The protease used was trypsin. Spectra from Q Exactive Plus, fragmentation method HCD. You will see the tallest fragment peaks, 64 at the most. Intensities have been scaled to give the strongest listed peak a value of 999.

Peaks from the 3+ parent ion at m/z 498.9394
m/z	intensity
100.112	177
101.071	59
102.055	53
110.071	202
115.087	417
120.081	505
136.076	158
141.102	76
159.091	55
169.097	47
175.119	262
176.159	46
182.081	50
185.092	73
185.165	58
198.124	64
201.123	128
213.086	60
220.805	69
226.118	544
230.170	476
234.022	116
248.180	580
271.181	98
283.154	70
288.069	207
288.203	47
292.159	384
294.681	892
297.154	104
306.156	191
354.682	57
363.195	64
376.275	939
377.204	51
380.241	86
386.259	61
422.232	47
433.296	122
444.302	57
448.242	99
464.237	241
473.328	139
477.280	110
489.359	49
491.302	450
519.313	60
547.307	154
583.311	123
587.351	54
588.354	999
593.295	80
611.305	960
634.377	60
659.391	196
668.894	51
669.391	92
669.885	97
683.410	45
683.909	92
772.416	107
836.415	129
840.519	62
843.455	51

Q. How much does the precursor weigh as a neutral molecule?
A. 1493.796 Da, found by subtracting 1.00728 from the m/z and multiplying the difference by 3.

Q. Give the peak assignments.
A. 101.071 -> immonium Q | 120.081 -> immonium F | 141.102 -> internal AP-CO | 169.097 -> internal AP | 185.092 -> internal PD-CO | 198.124 -> internal PQ-CO | 213.086 -> internal PD | 226.118 -> internal PQ | 230.170 -> cleaved tag | 294.681 -> y3²⁺ | 297.154 -> internal PQA | 376.275 -> y1 | 377.204 -> b1 | 464.237 -> b2 | 491.302 -> y2 | 547.307 -> b3-CH4SO | 583.311 -> a3 | 588.354 -> y3 | 593.295 -> b3-H2O | 611.305 -> b3 | 659.391 -> y4 | 772.416 -> b5-CH4SO | 836.415 -> b5 | 843.455 -> b6-CH4SO

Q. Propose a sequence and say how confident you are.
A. {"[+229.1629]-M[+15.9949]SFPQAPDK[+229.1629]": "secure"}

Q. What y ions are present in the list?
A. y1, y2, y3 and y4.

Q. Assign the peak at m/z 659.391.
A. The ion y4 accounts for m/z 659.391: the last 4 residues (APDK), charge 1+.

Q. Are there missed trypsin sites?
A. No missed sites.